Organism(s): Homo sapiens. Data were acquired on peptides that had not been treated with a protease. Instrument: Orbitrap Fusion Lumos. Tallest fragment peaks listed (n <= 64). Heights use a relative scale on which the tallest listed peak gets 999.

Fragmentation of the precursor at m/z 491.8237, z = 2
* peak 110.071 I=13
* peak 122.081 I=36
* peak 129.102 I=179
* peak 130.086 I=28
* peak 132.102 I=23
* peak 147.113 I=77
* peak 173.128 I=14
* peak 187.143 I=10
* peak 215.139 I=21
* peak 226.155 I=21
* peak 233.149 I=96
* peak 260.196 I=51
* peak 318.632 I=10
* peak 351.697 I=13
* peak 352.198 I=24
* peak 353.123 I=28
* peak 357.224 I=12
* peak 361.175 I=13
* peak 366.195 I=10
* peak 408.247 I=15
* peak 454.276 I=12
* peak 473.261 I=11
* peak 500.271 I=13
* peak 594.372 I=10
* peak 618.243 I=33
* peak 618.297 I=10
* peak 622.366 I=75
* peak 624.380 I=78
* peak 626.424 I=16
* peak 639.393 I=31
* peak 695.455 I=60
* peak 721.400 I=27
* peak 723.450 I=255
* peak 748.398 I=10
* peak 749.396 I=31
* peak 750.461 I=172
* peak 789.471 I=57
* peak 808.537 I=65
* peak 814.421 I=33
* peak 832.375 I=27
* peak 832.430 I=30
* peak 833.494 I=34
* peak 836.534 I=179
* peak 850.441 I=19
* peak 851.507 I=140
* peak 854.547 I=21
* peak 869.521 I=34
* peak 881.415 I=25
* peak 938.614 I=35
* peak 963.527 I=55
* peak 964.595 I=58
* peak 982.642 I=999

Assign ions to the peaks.
129.102 y1-H2O+, 130.086 y1-NH3+, 147.113 y1+, 173.128 a2+, 260.196 y2+, 357.224 b3+, 454.276 b4+, 624.380 b6+, 626.424 y6+, 695.455 a7+, 723.450 b7+, 808.537 a8+, 836.534 b8+, 982.642 parent+

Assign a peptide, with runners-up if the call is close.
TVRPVAVLK (prob. 98%)